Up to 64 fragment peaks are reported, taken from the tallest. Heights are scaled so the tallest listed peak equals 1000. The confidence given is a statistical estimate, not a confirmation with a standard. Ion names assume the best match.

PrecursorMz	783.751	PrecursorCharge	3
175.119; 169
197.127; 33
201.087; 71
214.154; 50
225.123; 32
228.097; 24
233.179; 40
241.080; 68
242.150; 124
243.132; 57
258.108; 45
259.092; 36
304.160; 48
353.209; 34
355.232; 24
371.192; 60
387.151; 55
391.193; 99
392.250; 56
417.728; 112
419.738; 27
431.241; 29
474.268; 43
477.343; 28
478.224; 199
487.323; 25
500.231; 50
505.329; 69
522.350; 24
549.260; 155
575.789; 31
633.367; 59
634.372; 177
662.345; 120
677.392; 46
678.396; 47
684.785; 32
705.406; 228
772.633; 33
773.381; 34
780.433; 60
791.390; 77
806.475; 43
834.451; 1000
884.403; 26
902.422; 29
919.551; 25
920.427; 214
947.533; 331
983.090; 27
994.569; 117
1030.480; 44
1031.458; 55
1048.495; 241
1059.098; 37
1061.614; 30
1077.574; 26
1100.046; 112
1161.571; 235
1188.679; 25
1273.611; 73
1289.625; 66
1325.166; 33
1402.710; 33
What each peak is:
y1 175.119
y2 304.160
y3 391.193
y4 478.224
y5 549.260
y6 662.345
y7 791.390
y8 920.427
y9 1048.495
y10 1161.571
y11 1289.625
y12 1402.710
b1 392.250
b2 505.329
b3 634.372
b4 705.406
b5 834.451
b6 947.533
b8 1188.679
y7-H2O 773.381
y8-H2O 902.422
y9-H2O 1030.480
y9-NH3 1031.458
b2-H2O 487.323
internal EA 201.087
internal LQ-CO 214.154
internal LE-H2O 225.123
internal EE-H2O 241.080
internal LQ 242.150
internal LE 243.132
internal QE 258.108
internal EE 259.092
internal ILQ 355.232
internal LQE 371.192
internal QEE 387.151
internal LQEE 500.231
Best candidate: (tmtpro)-SLEAEILQLQEELASSER
Match probability: 99%
Modifications: a TMTpro tag on the N-terminus
Calculated mass: 2348.2396 Da
Share of listed intensity explained: 78%
Cleavages seen: 17 of 17
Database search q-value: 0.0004
From protein: Myosin-10 (MYH10, P35580)
Species: Homo sapiens
Precursor neutral mass: 2348.231 Da

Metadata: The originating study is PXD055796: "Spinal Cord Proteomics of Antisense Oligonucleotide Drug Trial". The biological source of the sample is Homo sapiens. Sample conditions: run type: fraction series; material: spinal cord tissue; extract: high-pH reversed-phase peptide fraction; fraction: 58. The peptides result from digestion with trypsin. Acquisition: HCD on Orbitrap Astral.